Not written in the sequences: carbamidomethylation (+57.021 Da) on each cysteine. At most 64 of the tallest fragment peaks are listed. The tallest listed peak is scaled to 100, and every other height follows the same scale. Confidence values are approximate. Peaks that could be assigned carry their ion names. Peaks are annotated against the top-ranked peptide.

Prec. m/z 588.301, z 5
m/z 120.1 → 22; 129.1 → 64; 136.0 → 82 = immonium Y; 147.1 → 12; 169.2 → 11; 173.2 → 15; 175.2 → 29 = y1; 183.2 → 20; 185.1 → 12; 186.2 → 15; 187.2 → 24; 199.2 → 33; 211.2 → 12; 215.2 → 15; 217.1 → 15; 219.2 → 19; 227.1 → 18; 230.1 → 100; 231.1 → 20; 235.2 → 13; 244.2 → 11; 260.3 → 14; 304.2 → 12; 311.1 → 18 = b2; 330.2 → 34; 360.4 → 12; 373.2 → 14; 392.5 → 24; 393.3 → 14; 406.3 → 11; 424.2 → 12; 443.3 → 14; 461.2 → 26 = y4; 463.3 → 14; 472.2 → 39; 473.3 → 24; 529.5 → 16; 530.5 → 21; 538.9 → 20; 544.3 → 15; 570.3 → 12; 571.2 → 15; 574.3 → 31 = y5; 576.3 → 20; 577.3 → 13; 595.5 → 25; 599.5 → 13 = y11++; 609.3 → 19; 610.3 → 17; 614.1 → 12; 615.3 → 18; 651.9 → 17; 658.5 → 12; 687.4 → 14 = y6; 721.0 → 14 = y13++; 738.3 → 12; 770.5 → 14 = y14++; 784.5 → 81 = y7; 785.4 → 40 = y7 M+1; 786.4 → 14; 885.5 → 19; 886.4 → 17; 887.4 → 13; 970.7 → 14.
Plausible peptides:
1. YM(ox)PESM(ox)DIVHYVDKLDGKPLLTGKR [99%]
Formula: C130H209N33O40S2 | Monoisotopic mass: 2936.4776 Da | Intensity explained: 26% | Cleavages seen: 9 of 24 | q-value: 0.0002 | Source protein: Glutaredoxin 2 (grxB, P0AC61) | Organism: Escherichia coli | Measured neutral mass: 2936.469 Da | Order not fixed by the main ion series: Y1-M2, P3-Y11, D13-K14, L15-K18, T22-K24

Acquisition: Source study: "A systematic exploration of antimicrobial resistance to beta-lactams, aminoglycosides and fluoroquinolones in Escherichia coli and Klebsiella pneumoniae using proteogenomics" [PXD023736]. Sample organism: Escherichia coli. Sample conditions: material: cell pellet; medium: Mueller-Hinton II broth; time: overnight culture. Enzyme used for proteolysis: trypsin. Instrument = Orbitrap Fusion Lumos; fragmentation = HCD. Fragment masses are of low resolution, good to about 0.5 m/z.